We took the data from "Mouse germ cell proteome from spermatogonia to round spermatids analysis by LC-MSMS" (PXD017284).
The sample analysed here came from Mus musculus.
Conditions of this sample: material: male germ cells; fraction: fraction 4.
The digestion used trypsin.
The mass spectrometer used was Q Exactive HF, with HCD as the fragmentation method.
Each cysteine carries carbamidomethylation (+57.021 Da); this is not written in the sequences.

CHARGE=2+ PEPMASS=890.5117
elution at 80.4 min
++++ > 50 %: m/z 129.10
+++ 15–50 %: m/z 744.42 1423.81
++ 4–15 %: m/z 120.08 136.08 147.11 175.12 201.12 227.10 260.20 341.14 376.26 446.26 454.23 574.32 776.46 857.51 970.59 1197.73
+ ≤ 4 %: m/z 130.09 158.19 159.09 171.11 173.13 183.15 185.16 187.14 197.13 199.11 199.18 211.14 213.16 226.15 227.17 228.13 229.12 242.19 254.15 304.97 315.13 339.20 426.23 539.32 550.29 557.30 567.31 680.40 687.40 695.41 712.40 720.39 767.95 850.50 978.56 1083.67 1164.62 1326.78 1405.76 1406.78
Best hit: DIKPENLLLGLQGELK
Posterior probability: 99%
PTMs: none
Formula: C80H138N20O25
Explained intensity: 76%
Bond coverage: 11 of 15
From protein: Aurora kinase B (Aurkb, O70126)
Taxon: Mus musculus
Observed mass: 1779.009 Da
Residues whose order the peaks leave open: D1-I2, P4-N6, G13-E14
Labelled peaks: {"y1": 147.11, "y2": 260.20, "y4": 446.26, "y5": 574.32, "y6": 687.40, "y7": 744.42, "y8": 857.51, "y9": 970.59, "y10": 1083.67, "y13": 1423.81, "y13 2+": 712.40, "y14 2+": 776.46, "b2": 229.12, "y1-H2O": 129.10, "y1-NH3": 130.09, "y2-H2O": 242.19, "y5-NH3": 557.30, "y13-NH3": 1406.78, "b3-H2O": 339.20, "a2": 201.12, "internal LG": 171.11, "internal PE-CO": 199.11, "internal LL-CO": 199.18, "internal KP": 226.15, "internal PE": 227.10, "internal LL": 227.17, "internal NL": 228.13, "internal QGE": 315.13, "internal PEN": 341.14, "internal PENL": 454.23, "internal PENLL": 567.31, "internal PENLLL": 680.40}